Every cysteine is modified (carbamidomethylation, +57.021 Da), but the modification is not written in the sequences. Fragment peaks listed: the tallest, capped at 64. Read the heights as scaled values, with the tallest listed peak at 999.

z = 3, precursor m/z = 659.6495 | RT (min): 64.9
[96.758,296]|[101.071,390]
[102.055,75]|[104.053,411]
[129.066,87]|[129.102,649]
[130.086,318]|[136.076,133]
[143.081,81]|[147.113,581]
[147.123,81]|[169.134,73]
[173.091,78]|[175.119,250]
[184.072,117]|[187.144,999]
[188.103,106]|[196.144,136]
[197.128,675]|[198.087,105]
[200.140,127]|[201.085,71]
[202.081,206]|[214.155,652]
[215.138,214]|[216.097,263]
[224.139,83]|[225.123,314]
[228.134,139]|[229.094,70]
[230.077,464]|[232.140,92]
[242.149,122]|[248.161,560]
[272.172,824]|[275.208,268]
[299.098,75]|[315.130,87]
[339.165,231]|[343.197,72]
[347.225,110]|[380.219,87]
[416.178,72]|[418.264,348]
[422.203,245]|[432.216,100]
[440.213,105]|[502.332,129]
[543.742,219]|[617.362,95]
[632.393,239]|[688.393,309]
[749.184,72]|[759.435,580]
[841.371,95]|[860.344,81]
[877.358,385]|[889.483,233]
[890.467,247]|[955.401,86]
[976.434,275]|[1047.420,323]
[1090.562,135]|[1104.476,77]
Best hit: QLNTAESDNNMAADQVKK [90%]
Modified residues: none
Formula: C79H133N25O32S
Intensity explained: 39%
Protein: SH3 domain-containing protein (TRIADDRAFT_50721, B3S5Q2)
Observed mass: 1975.927 Da
Order not shown by the fragments: Q1-L2, N3-N10, Q15-V16
Fragment assignments: 101.071 is a1+, 102.055 is E immonium, 104.053 is M immonium, 129.102 is y1-H2O+, 130.086 is y1-NH3+, 147.113 is y1+, 214.155 is a2+, 224.139 is b2-H2O+, 225.123 is b2-NH3+, 242.149 is b2+, 275.208 is y2+, 315.130 is int(ADQ), 339.165 is b3-NH3+, 380.219 is y7++, 416.178 is int(NTAE), 440.213 is b4-NH3+, 502.332 is y4+, 617.362 is y5+, 688.393 is y6+, 759.435 is y7+, 841.371 is b8-H2O+, 890.467 is y8+, 955.401 is b9-H2O+
Another precursor seems to contribute: NDNSEQTIAVTK, charge 2, m/z 660.32; its peaks: 230.077 is b2+, 248.161 is y2+, 347.225 is y3+, 418.264 is y4+, 632.393 is y6+, 1090.562 is y10+

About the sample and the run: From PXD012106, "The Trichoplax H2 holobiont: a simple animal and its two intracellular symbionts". Sample species: Trichoplax sp. H2. The sample: material: whole animals. Proteins were cut into peptides with trypsin. Instrument: Q Exactive, HCD.